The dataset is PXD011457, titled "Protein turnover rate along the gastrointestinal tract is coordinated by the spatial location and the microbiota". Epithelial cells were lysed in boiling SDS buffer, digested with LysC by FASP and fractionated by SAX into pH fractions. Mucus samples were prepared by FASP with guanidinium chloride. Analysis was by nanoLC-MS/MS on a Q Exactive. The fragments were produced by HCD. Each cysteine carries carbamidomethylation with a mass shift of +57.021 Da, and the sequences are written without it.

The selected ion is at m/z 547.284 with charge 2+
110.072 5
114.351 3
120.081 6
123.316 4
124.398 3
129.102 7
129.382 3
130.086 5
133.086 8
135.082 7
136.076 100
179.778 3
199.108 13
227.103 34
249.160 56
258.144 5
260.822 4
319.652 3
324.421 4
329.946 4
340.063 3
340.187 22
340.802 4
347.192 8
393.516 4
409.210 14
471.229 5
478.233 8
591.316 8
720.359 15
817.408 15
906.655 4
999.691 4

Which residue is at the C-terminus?
Lysine, symbol K.

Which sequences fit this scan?
YLPELMAEK (secure, 99%)

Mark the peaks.
129.102  y1-H2O
130.086  y1-NH3
136.076  Imm-Y
199.108  internal-PE-CO
227.103  internal-PE
249.160  a2
258.144  y2-H2O
340.187  internal-LPE
347.192  y3
409.210  y7++
471.229  internal-PELM
478.233  y4
591.316  y5
720.359  y6
817.408  y7